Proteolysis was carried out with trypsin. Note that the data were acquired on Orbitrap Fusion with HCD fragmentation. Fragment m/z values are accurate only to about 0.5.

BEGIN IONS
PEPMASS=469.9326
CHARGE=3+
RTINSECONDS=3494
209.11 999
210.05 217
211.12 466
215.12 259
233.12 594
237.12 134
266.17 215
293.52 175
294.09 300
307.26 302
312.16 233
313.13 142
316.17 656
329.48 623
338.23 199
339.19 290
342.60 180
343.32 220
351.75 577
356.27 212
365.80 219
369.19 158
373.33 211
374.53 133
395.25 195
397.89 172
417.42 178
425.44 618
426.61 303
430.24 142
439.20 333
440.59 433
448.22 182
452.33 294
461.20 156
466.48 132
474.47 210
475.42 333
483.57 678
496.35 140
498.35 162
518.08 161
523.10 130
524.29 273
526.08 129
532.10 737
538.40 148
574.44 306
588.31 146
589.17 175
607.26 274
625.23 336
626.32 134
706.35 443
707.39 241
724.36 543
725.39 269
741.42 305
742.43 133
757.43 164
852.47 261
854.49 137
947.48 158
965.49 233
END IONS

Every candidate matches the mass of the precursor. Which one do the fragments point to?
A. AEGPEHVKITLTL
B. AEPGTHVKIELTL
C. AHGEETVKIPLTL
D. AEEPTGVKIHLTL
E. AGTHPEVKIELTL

C; AHGEETVKIPLTL.

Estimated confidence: 99%
Explained peaks:
  209.11 b2
  532.10 b10^2
  483.57 b9^2
  233.12 y2
  724.36 b7
  625.23 b6
  607.26 b6-18
  524.29 b5
  725.39 b7+i
  852.47 b8
  215.12 y2-18
  965.49 b9
  266.17 b3
  395.25 b4
  947.48 b9-18
  538.40 y5-18
  588.31 b11^2
  626.32 b6+i